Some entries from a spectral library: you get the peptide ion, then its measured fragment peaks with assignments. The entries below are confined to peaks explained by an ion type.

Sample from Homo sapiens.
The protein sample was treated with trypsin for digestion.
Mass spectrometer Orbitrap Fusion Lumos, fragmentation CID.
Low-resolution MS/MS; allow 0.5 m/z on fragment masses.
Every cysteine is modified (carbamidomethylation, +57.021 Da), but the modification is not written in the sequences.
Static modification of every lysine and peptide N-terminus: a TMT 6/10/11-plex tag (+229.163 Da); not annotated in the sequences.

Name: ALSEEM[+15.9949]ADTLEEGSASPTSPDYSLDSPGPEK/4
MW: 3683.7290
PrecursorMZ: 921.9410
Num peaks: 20
376.20 7 y1
378.73 25 y5(2+)
602.46 12 y3
659.42 13 y4
756.46 33 y5
855.07 17 b14(2+)
881.44 85 b15-18(2+)
890.13 91 b15(2+)
910.05 26 y15(2+)
933.98 15 b16(2+)
953.68 100 y16(2+)
977.55 14 b7
989.19 15 y17(2+)
1032.73 8 y18(2+)
1067.69 7 b19-18(2+)
1193.64 11 b9
1306.80 25 b10
1435.78 9 b11
1465.37 27 b26(2+)
1866.82 7 b16
ID confidence: confident, 99%

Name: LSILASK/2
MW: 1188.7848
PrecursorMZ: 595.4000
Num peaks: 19
315.30 19 a1
343.26 41 b1
359.30 9 y1-17
376.34 53 y1
377.28 11 y1 iso1
430.32 39 b2
463.35 47 y2
464.22 8 y2 iso1
515.42 19 a3
525.40 17 b3-18
534.40 65 y3
543.44 49 b3
586.50 88 prec-18(2+)
647.48 72 y4
656.56 52 b4
727.56 34 b5
760.58 26 y5
814.54 20 b6
847.64 100 y6
ID confidence: confident, 99%